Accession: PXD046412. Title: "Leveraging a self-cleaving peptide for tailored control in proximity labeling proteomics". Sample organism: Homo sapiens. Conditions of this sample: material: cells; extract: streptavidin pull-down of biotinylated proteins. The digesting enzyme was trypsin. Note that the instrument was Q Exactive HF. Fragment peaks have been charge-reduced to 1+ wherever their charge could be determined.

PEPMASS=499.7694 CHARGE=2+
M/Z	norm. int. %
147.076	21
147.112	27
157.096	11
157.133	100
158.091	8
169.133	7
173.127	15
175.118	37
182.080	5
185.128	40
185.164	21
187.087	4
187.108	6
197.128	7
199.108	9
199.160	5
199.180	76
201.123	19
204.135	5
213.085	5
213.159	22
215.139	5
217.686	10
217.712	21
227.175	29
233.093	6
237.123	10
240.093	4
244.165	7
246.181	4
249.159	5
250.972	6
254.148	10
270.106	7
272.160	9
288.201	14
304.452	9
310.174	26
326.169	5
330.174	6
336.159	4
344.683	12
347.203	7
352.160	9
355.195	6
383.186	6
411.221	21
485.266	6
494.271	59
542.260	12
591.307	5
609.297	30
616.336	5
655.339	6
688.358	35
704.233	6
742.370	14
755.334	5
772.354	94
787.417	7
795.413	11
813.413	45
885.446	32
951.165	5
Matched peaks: 175.118 y1 +R, 347.203 y3 +TA, 494.271 y4 +F, 609.297 y5 +D, 772.354 y6 +Y, 885.446 y7 +L, 227.175 b2 +IL, 158.091 y1-NH3, 330.174 y3-NH3, 755.334 y6-NH3, 199.180 a2
Suggested sequence: ILYDFTAR
Probability: 99%
Modifications: none | Calculated mass: 997.5233 Da | Explained intensity: 35% | Observed mass: 997.524 Da